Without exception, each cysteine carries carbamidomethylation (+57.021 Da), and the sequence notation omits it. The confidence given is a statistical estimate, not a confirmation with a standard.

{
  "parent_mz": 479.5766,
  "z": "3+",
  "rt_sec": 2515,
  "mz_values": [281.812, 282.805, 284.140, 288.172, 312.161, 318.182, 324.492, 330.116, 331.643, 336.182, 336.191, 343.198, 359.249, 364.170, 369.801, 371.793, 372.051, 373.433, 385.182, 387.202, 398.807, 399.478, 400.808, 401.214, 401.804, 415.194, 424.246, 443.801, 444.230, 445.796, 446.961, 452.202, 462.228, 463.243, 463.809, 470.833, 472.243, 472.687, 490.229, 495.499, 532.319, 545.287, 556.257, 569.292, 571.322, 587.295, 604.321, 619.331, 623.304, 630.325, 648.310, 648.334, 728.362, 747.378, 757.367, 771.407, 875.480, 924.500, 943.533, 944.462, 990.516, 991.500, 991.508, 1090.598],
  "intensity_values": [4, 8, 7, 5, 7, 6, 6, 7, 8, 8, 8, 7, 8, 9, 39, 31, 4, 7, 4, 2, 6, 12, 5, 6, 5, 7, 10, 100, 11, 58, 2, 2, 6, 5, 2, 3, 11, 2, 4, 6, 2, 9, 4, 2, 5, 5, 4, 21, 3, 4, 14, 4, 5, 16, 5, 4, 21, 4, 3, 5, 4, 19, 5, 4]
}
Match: EAFVDKVWEWK
Reliability: 90%
Chemical formula: C70H97N15O18 | Share of listed intensity explained: 14% | Cleavages seen: 6 of 10 | Stretches of unproven order: E1-F3, E9-K11
Fragment ions:
462.228 y3
648.310 y4
747.378 y5
875.480 y6
990.516 y7
545.287 y8++
444.230 y3-H2O
771.407 b7-H2O

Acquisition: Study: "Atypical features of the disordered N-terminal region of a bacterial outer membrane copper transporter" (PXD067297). This one is from Caulobacter vibrioides NA1000. Sample conditions: strain: NA1000; medium: PYE. The proteins had been digested by trypsin. Which instrument? timsTOF Pro.